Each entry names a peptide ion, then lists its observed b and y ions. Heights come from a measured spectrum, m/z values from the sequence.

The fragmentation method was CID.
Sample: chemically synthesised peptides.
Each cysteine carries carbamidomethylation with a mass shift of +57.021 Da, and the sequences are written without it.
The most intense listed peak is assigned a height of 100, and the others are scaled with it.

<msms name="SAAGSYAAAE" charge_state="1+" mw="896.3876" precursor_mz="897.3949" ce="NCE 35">
<masses>361.172 524.235 537.230 608.267 611.267 668.289 679.305 739.326 750.342 810.363</masses>
<heights>2 10 8 33 4 12 61 27 100 4</heights>
<ann>"y4" "y5" "b6" "b7" "y6" "y7" "b8" "y8" "b9" "y9"</ann>
</msms>

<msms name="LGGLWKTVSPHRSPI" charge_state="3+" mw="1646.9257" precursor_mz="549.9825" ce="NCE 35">
<masses>171.113 228.134 229.155 305.177 316.187 341.218 353.703 378.724 397.219 428.258 446.754 472.288 497.277 520.300 527.298 561.325 588.830 609.347 654.365 655.393 666.880 706.399 710.907 739.417 756.440 758.923 767.928 793.432 855.509 892.500 942.541 993.548</masses>
<heights>3 11 7 20 3 5 54 2 15 2 2 20 15 4 17 16 4 18 85 13 5 38 18 51 7 15 100 21 10 3 17 5</heights>
<ann>"b2" "b3" "y2" "y5(2+)" "y3" "b4" "y6(2+)" "b7(2+)" "y7(2+)" "b8(2+)" "y8(2+)" "y4" "y9(2+)" "b10(2+)" "b5" "y10(2+)" "b11(2+)" "y5" "y11(2+)" "b6" "b12(2+)" "y6" "y12(2+)" "y13(2+)" "b7" "b14(2+)" "y14(2+)" "y7" "b8" "y8" "b9" "y9"</ann>
</msms>

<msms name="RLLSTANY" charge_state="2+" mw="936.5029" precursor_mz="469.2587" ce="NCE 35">
<masses>182.081 270.192 296.124 321.700 367.161 378.722 383.277 555.241 571.356 642.393 668.325 756.436</masses>
<heights>53 5 40 7 7 19 27 13 21 65 4 100</heights>
<ann>"y1" "b2" "y2" "b6(2+)" "y3" "b7(2+)" "b3" "y5" "b5" "b6" "y6" "b7"</ann>
</msms>

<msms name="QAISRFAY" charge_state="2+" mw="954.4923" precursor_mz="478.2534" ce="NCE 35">
<masses>182.081 200.103 253.118 313.187 378.706 387.716 400.187 556.288 643.320 703.389 756.404 774.426</masses>
<heights>67 48 14 24 38 43 14 19 71 10 100 62</heights>
<ann>"y1" "b2" "y2" "b3" "y6(2+)" "b7(2+)" "y3" "y4" "y5" "b6" "y6" "b7"</ann>
</msms>

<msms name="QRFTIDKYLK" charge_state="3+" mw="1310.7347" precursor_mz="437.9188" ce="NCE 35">
<masses>130.602 147.113 260.197 267.145 276.181 285.167 323.687 333.695 381.201 390.237 423.260 432.235 445.248 514.295 526.780 533.283 551.355 583.322 592.345 646.367 666.382 761.394 779.466 889.489</masses>
<heights>4 10 4 15 17 3 2 12 3 8 33 100 2 6 14 42 13 38 30 24 40 15 5 1</heights>
<ann>"y2(2+)" "y1" "y2" "b4(2+)" "y4(2+)" "b2" "b5(2+)" "y5(2+)" "b6(2+)" "y6(2+)" "y3" "b3" "b7(2+)" "y8(2+)" "b8(2+)" "b4" "y4" "b9(2+)" "y9(2+)" "b5" "y5" "b6" "y6" "b7"</ann>
</msms>

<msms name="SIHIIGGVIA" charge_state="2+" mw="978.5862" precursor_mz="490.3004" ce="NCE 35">
<masses>203.139 389.235 416.250 445.777 446.784 451.266 564.350 621.372 678.393 777.462 890.546</masses>
<heights>8 10 2 100 3 2 4 2 1 64 3</heights>
<ann>"y2" "b8(2+)" "y5" "b9(2+)" "y9(2+)" "b4" "b5" "b6" "b7" "b8" "b9"</ann>
</msms>

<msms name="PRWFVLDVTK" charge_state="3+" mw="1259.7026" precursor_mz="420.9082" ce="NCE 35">
<masses>147.113 231.632 248.160 254.161 288.174 294.158 337.708 343.692 347.229 400.234 411.242 440.240 457.748 462.256 504.282 507.282 557.806 575.340 582.332 587.309 674.408 686.377 799.461</masses>
<heights>2 2 5 3 27 20 7 51 16 25 2 3 19 58 3 2 3 100 2 52 13 34 2</heights>
<ann>"y1" "y4(2+)" "y2" "b2" "y5(2+)" "b4(2+)" "y6(2+)" "b5(2+)" "y3" "b6(2+)" "y7(2+)" "b3" "b7(2+)" "y4" "y8(2+)" "b8(2+)" "b9(2+)" "y5" "y9(2+)" "b4" "y6" "b5" "b6"</ann>
</msms>

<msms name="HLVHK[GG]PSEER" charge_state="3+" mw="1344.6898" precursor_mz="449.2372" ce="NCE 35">
<masses>175.119 175.613 244.142 251.150 304.162 309.148 350.219 365.211 413.738 430.217 433.204 457.254 487.278 498.746 520.236 521.775 548.281 586.296 604.823 617.289 729.415 859.427</masses>
<heights>11 1 3 14 8 34 6 100 6 57 13 1 16 9 9 12 30 24 29 86 13 4</heights>
<ann>"y1" "b3(2+)" "b4(2+)" "b2" "y2" "y5(2+)" "b3" "b5(2+)" "b6(2+)" "y6(2+)" "y3" "b7(2+)" "b4" "y7(2+)" "y4" "b8(2+)" "y8(2+)" "b9(2+)" "y9(2+)" "y5" "b5" "y6"</ann>
</msms>

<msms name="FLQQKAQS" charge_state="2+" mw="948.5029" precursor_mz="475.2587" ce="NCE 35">
<masses>217.124 234.108 261.160 305.146 345.182 358.708 389.218 401.725 422.737 433.241 517.277 561.299 645.372 689.358 716.409 802.442 844.468</masses>
<heights>3 10 27 2 33 3 15 8 100 10 7 24 6 48 14 3 4</heights>
<ann>"y4(2+)" "y2" "b2" "y3" "y6(2+)" "b6(2+)" "b3" "y7(2+)" "b7(2+)" "y4" "b4" "y5" "b5" "y6" "b6" "y7" "b7"</ann>
</msms>

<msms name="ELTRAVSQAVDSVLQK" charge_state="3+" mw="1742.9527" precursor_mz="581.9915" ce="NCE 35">
<masses>243.134 275.171 286.164 335.698 345.195 379.214 388.255 394.729 430.248 443.243 478.762 487.324 494.277 500.283 528.296 537.793 571.320 574.356 585.809 622.846 629.325 670.388 678.859 689.383 700.896 735.402 751.420 757.420 788.451 799.431 807.962 859.488 885.479 956.516 1074.579</masses>
<heights>2 3 1 1 2 2 13 10 4 9 53 7 9 2 55 14 7 19 1 1 13 25 6 100 5 13 13 5 34 19 3 14 2 9 3</heights>
<ann>"b2" "y2" "b5(2+)" "b6(2+)" "y6(2+)" "b7(2+)" "y3" "y7(2+)" "y8(2+)" "b8(2+)" "b9(2+)" "y4" "y9(2+)" "b4" "b10(2+)" "y10(2+)" "b5" "y5" "b11(2+)" "y12(2+)" "b12(2+)" "b6" "b13(2+)" "y6" "y13(2+)" "b14(2+)" "y14(2+)" "b7" "y7" "b15(2+)" "y15(2+)" "y8" "b8" "b9" "y10"</ann>
</msms>